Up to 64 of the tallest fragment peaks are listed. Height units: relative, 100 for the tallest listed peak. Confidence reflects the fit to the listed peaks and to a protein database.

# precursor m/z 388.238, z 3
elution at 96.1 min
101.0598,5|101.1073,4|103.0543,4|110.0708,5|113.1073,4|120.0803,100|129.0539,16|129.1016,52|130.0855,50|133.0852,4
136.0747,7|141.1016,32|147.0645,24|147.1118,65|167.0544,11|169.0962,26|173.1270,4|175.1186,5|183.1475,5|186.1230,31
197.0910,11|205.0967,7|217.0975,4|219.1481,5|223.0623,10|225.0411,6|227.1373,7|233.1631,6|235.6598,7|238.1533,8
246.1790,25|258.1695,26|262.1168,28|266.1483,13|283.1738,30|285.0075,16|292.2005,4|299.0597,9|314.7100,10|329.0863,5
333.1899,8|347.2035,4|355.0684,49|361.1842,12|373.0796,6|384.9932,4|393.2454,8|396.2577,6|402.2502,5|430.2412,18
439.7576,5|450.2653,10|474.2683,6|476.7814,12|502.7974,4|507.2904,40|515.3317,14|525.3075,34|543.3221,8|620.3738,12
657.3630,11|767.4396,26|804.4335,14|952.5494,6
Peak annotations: 147.1118 (y1 +K); 246.1790 (y2 +V); 393.2454 (y3 +F); 450.2653 (y4 +G); 507.2904 (y5 +G); 620.3738 (y6 +L); 767.4396 (y7 +F); 952.5494 (y8 +K[Carbamidomethyl]); 476.7814 (y8++); 525.3075 (y9++ +P); 396.2577 (b3 +LPK[Carbamidomethyl]); 543.3221 (b4 +F); 129.1016 (y1-H2O); 130.0855 (y1-NH3); 183.1475 (a2); 515.3317 (a4); 205.0967 (int(GF)); 262.1168 (int(GGF)); 283.1738 (int(PK[Carbamidomethyl])); 333.1899 (int(K[Carbamidomethyl]F)); 361.1842 (int(GGFV)); 430.2412 (int(PK[Carbamidomethyl]F)); 657.3630 (int(PK[Carbamidomethyl]FLGG)); 101.1073 (Imm-K); 120.0803 (Imm-F)
Proposed sequence: LPK[Carbamidomethyl]FLGGFVK
Confidence: highly likely, 90%
Not ruled out: none in contention
Molecular formula: C58H91N13O12; Monoisotopic mass: 1161.6910 Da; Cleavages seen: 9 of 9; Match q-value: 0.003; Residues the ladder does not order: none

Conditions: For digestion, trypsin was used. MS/MS on Q Exactive, fragmentation by HCD.